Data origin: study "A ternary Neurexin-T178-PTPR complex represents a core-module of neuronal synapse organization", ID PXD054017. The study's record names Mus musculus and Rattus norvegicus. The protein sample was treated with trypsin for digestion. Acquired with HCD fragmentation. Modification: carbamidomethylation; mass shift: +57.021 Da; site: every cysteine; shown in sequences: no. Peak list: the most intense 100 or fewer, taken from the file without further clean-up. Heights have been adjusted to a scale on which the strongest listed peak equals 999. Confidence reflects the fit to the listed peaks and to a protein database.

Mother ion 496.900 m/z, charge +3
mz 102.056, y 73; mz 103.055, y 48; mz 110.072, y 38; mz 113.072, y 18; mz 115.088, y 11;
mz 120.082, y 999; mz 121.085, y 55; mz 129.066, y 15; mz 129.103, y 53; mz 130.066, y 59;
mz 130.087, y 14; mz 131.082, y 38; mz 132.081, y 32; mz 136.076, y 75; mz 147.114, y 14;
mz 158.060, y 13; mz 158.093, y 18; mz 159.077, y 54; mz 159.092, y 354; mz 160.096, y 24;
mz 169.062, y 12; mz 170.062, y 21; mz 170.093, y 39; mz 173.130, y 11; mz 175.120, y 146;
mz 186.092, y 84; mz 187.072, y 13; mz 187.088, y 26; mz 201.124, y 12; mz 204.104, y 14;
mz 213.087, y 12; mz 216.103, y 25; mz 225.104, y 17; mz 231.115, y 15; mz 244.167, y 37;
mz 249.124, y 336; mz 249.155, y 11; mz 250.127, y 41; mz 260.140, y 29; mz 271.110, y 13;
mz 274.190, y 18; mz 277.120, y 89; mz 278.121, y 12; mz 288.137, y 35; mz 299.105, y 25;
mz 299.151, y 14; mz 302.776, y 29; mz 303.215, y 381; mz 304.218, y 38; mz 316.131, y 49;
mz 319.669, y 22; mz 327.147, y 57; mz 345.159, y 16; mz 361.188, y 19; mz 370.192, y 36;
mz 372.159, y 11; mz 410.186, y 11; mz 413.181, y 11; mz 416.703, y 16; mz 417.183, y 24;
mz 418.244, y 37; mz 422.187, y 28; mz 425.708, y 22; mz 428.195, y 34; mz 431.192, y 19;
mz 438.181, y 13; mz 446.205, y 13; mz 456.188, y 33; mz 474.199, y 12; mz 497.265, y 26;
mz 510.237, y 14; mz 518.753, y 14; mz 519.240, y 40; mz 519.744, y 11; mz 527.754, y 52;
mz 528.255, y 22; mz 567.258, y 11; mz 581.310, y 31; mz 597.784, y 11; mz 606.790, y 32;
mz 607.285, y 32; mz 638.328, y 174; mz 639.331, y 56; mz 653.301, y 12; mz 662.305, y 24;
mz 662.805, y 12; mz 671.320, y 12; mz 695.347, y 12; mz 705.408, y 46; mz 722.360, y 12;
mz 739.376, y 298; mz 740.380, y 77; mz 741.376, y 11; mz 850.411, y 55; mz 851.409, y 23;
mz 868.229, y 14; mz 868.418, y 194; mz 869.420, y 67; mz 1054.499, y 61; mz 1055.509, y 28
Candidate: FEGTWETGYDKR
How sure: high
Calculated mass: 1487.6681 Da | Share of listed intensity explained: 80% | Cleavages seen: 9 of 11 | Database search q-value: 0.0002 | Measured neutral mass: 1487.678 Da | Stretches of unproven order: F1-E2, G3-T4
Ion assignments: 175.12 = y1, 303.22 = y2, 418.24 = y3, 581.31 = y4, 638.33 = y5, 319.67 = y5^2, 739.38 = y6, 370.19 = y6^2, 868.42 = y7, 1054.50 = y8, 527.75 = y8^2, 606.79 = y10^2, 277.12 = b2, 158.09 = y1-NH3, 361.19 = y6-H2O^2, 850.41 = y7-H2O, 425.71 = y7-H2O^2, 518.75 = y8-H2O^2, 519.24 = y8-NH3^2, 597.78 = y10-H2O^2, 662.31 = y11-H2O^2, 316.13 = b3-H2O, 417.18 = b4-H2O, 249.12 = a2, 131.08 = int(GT-CO), 159.08 = int(GT), 169.06 = int(EG-H2O), 187.07 = int(EG), 260.14 = int(TW-CO), 288.14 = int(TW), 327.15 = int(GTW-H2O), 345.16 = int(GTW), 474.20 = int(EGTW), 102.06 = imm. E, 120.08 = imm. F, 136.08 = imm. Y, 159.09 = imm. W, 121.09 = imm. F+i, 160.10 = imm. W+i, 250.13 = a2+i, 278.12 = b2+i, 304.22 = y2+i, 519.74 = y8-NH3^2+i, 528.26 = y8^2+i, 639.33 = y5+i, 662.81 = y11-H2O^2+i, 740.38 = y6+i, 851.41 = y7-H2O+i, 869.42 = y7+i, 1055.51 = y8+i